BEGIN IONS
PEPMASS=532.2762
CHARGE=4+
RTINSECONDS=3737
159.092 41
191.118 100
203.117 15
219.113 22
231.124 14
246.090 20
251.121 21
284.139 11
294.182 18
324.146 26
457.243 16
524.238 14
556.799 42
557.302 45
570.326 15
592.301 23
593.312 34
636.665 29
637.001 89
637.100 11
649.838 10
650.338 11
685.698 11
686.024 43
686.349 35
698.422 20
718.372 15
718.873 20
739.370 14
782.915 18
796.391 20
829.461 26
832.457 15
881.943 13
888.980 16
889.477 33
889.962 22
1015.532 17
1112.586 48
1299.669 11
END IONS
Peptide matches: {"AFMNVKHWPWMKLYFK": 0.99}
Modifications: none; Elemental formula: C106H148N24O19S2; Precursor error: -1.7 ppm; Intensity explained: 59%; Bonds covered: 11 of 15; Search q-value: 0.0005; Order not shown by the fragments: A1-F2, N4-K6, F15-K16
What each peak is: {"159.09": "W immonium", "191.12": "a(2)", "219.11": "b(2)", "246.09": "internal MN", "284.14": "internal WP", "294.18": "y(2)", "324.15": "internal HW", "457.24": "y(3)", "556.80": "y(8)^2+", "557.30": "y(8)^2+ iso1", "570.33": "y(4)", "636.67": "y(14)^3+", "649.84": "y(9)^2+", "650.34": "y(9)^2+ iso1", "698.42": "y(5)", "718.37": "y(10)^2+", "718.87": "y(10)^2+ iso1", "829.46": "y(6)", "888.98": "y(13)^2+", "889.48": "y(13)^2+ iso1", "1015.53": "y(7)", "1112.59": "y(8)"}

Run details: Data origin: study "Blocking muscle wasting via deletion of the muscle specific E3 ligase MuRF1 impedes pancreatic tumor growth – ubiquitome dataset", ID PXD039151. Sample: Mus musculus. Conditions of this sample: material: tibialis anterior muscle (pooled); extract: diGly (K-ε-GG) ubiquitin remnant peptide enrichment. Proteolytic enzyme: trypsin. Data were collected with HCD fragmentation on Orbitrap Fusion Lumos.